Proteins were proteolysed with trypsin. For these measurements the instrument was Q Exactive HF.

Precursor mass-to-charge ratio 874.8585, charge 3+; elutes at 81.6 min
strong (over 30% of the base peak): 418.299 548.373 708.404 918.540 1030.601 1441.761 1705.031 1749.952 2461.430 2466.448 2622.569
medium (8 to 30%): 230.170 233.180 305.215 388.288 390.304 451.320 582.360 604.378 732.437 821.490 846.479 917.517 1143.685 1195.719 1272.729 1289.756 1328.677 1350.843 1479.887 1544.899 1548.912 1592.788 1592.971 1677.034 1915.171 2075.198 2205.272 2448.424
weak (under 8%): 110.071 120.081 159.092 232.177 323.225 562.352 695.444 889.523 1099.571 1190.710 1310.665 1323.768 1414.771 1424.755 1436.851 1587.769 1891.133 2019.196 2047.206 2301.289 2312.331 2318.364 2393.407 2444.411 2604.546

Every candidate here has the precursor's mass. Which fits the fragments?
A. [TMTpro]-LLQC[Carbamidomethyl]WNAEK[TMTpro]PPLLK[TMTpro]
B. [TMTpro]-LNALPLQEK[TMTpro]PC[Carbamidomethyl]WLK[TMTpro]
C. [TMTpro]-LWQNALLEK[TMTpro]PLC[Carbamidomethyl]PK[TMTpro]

[TMTpro]-LWQNALLEK[TMTpro]PLC[Carbamidomethyl]PK[TMTpro], candidate C.

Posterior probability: 99%
Ion assignments:
159.092  immonium W
305.215  intact tag
390.304  a(1)
418.299  b(1)
451.320  y(1)
548.373  y(2)
562.352  internal EK[TMTpro]
604.378  b(2)
708.404  y(3)
732.437  b(3)
821.490  y(4)
846.479  b(4)
889.523  a(5)
917.517  b(5)
918.540  y(5)
1030.601  b(6)
1143.685  b(7)
1272.729  b(8)
1350.843  y(6)
1479.887  y(7)
1592.971  y(8)
1677.034  a(9)
1705.031  b(9)
1891.133  y(11)
1915.171  b(11)
2019.196  y(12)
2047.206  a(12)
2075.198  b(12)
2205.272  y(13)
2622.569  prec